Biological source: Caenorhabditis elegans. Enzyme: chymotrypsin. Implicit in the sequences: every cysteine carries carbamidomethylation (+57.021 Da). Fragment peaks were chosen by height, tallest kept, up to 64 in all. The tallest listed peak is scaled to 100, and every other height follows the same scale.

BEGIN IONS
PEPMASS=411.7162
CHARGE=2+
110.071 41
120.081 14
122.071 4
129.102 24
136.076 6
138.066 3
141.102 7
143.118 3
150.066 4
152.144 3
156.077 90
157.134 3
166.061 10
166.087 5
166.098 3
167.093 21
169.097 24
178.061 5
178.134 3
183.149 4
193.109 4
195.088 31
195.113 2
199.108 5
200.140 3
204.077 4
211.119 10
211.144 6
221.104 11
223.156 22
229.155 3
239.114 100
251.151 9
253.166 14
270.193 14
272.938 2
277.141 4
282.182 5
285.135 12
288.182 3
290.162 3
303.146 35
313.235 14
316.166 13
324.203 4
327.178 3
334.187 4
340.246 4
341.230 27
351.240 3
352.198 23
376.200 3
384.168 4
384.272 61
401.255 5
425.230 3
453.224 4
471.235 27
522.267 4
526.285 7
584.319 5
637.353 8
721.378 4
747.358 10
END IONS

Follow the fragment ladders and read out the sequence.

Neutral precursor mass: 821.418 Da, from m/z 411.7162 at charge 2+.

y series, read from the C-terminus, beginning at water plus a proton (19.018):
y1 156.077: +137.059 = H
y2 303.146: +147.069 = F
y4 471.235: +168.089 = a gap that could be A + P
y5 584.319: +113.084 = L/I
y6 721.378: +137.059 = H
Between the last y ion and the whole peptide (MH+): 101.05 = T

b ions, from the N-terminus, starting at a proton (1.007):
b2 239.114: +238.107 = a gap that could be H + T
b3 352.198: +113.084 = L/I

That gives THL[168.089]FH; these steps do not settle the rest. Leu and Ile weigh the same, so both are written L.

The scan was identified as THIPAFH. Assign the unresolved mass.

168.089 Da is PA, whose residues add up to 168.090.
Its calculated mass is 821.418 Da, and the precursor gives 821.418.

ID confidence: secure
Ions assigned:
110.071  imm H
120.081  imm F
138.066  y1-H2O
141.102  int(PA-CO)
156.077  y1
169.097  int(PA)
183.149  int(IP-CO)
211.119  a2
211.144  int(IP)
221.104  b2-H2O
223.156  int(HI-CO)
239.114  b2
251.151  int(HI)
282.182  int(IPA)
285.135  y2-H2O
303.146  y2
316.166  int(PAF)
324.203  a3
352.198  b3
453.224  y4-H2O
471.235  y4
584.319  y5
721.378  y6